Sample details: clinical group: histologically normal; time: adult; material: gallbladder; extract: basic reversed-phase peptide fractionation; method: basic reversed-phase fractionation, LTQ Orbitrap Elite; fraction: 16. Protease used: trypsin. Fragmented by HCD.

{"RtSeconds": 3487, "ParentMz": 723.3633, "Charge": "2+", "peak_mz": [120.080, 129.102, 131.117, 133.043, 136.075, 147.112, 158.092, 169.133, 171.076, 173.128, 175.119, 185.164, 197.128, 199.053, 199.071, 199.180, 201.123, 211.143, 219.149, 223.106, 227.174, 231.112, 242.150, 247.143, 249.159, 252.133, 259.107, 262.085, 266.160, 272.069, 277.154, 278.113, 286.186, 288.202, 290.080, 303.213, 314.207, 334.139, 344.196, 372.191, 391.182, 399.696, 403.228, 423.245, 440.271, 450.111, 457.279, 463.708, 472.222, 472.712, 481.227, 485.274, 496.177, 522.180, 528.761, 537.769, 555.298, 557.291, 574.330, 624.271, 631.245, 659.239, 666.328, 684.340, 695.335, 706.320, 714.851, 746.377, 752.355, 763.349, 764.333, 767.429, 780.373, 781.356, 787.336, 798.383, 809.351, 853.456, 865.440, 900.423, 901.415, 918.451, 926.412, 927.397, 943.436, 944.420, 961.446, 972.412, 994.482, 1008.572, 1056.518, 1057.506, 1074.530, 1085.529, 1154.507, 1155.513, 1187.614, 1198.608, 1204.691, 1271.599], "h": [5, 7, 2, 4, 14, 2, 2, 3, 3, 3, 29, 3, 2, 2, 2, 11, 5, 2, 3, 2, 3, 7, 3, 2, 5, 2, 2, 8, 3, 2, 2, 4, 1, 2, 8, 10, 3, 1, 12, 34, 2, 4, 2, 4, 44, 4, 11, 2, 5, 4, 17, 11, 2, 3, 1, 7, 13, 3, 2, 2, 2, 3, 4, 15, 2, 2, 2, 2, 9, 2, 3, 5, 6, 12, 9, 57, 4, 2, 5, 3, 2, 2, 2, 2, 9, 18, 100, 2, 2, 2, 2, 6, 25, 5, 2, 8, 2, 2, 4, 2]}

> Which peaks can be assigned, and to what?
[(175.119, "y(1) +R"), (303.213, "y(2) +K"), (440.271, "y(3) +H"), (555.298, "y(4) +D"), (684.340, "y(5) +E"), (798.383, "y(6) +N"), (399.696, "y(6)++"), (961.446, "y(7) +Y"), (481.227, "y(7)++"), (1074.530, "y(8) +I"), (537.769, "y(8)++"), (1187.614, "y(9) +L"), (259.107, "b(2) +[-17.0265]-QF"), (372.191, "b(3) +L"), (485.274, "b(4) +I"), (1271.599, "b(10)"), (158.092, "y(1)-NH3"), (286.186, "y(2)-NH3"), (423.245, "y(3)-NH3"), (666.328, "y(5)-H2O"), (780.373, "y(6)-H2O"), (781.356, "y(6)-NH3"), (391.182, "y(6)-NH3++"), (943.436, "y(7)-H2O"), (944.420, "y(7)-NH3"), (472.222, "y(7)-H2O++"), (472.712, "y(7)-NH3++"), (1056.518, "y(8)-H2O"), (1057.506, "y(8)-NH3"), (528.761, "y(8)-H2O++"), (231.112, "a(2)"), (344.196, "a(3)"), (457.279, "a(4)"), (714.851, "precursor-NH3++"), (199.180, "int. LI-CO"), (227.174, "int. LI"), (249.159, "int. IY-CO"), (266.160, "int. HK"), (277.154, "int. IY"), (278.113, "int. YN"), (496.177, "int. NEDH"), (522.180, "int. YNED"), (120.080, "imm. F"), (136.075, "imm. Y")]

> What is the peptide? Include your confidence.
[-17.0265]-QFLIYNEDHKR
Reliability: 99%
Next best: none found

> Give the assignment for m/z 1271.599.
For m/z 1271.599, the assignment is b(10): the first 10 residues (QFLIYNEDHK), charge 1+.

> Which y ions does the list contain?
y1, y2, y3, y4, y5, y6, y7, y8 and y9.